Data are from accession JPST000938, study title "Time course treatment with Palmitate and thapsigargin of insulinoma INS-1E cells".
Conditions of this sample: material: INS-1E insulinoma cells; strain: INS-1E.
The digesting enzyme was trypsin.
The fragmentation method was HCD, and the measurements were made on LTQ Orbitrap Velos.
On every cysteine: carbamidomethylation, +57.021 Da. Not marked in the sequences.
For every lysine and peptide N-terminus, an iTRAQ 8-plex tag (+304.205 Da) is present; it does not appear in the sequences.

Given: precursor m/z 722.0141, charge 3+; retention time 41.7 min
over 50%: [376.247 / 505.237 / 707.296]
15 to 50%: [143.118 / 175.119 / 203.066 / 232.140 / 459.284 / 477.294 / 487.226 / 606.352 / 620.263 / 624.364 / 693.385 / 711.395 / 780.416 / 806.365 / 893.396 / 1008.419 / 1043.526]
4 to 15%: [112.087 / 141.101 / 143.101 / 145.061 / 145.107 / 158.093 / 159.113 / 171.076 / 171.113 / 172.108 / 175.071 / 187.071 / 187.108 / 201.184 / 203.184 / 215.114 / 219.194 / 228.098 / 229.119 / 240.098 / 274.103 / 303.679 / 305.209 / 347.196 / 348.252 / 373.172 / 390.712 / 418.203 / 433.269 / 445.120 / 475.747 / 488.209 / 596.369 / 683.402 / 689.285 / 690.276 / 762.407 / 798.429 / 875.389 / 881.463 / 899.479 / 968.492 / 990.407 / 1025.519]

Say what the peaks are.
175.119: y1 | 232.140: y2 | 418.203: y4 | 505.237: y5 | 620.263: y6 | 707.296: y7 | 806.365: y8 | 893.396: y9 | 1008.419: y10 | 376.247: b1 | 477.294: b2 | 624.364: b3 | 711.395: b4 | 798.429: b5 | 899.479: b6 | 1043.526: b8 | 158.093: y1-NH3 | 215.114: y2-NH3 | 487.226: y5-H2O | 488.209: y5-NH3 | 689.285: y7-H2O | 690.276: y7-NH3 | 875.389: y9-H2O | 990.407: y10-H2O | 459.284: b2-H2O | 606.352: b3-H2O | 693.385: b4-H2O | 780.416: b5-H2O | 881.463: b6-H2O | 968.492: b7-H2O | 1025.519: b8-H2O | 348.252: a1 | 596.369: a3 | 683.402: a4 | 143.118: int. GL-CO | 145.061: int. SG | 159.113: int. SV-CO | 171.113: int. GL | 175.071: int. SS | 187.071: int. GE | 187.108: int. SV | 203.066: int. DS | 229.119: int. LD | 274.103: int. SGE | 373.172: int. SGLD | 112.087: imm. R-NH3 | 305.209: tag ion

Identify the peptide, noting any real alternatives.
ATFSSTSGLDSVSDSGEGR, firm, 99%

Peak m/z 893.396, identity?
Assignment for m/z 893.396: y9, i.e. the last 9 residues (SVSDSGEGR), charge 1+.